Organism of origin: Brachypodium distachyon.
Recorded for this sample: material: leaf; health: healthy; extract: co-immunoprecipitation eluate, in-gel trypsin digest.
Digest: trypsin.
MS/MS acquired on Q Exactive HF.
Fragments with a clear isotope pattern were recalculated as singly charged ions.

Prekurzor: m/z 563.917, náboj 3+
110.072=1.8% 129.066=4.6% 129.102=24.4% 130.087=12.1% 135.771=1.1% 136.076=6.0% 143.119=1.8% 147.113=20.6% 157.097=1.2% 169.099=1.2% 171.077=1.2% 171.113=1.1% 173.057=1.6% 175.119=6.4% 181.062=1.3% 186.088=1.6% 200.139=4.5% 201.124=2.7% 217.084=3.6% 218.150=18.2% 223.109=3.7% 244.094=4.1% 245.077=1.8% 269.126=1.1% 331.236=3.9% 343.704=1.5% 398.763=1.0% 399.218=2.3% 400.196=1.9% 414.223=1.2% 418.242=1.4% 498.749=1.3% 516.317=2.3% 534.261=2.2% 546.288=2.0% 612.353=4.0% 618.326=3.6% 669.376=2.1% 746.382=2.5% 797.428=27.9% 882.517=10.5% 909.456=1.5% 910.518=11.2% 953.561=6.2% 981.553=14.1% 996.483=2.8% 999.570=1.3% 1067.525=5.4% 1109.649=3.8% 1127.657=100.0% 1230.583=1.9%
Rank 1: AGDESYASYQAEKDR
Confidence in the match: 90%
Competing matches: nothing close
Calculated mass: 1688.7278 Da
Bonds covered: 10 of 14
Protein match: Alanine aminotransferase 2 (LOC100825019, I1I3L2)
Location: 351-365
Neutral mass: 1688.729 Da
Peak identities: 129.07 [b2], 136.08 [Imm-Y], 175.12 [y1], 244.09 [b3], 418.24 [y3], 498.75 [y8²⁺], 534.26 [y9²⁺], 618.33 [y5], 746.38 [y6], 909.46 [y7], 996.48 [y8], 1067.53 [y9], 1230.58 [y10]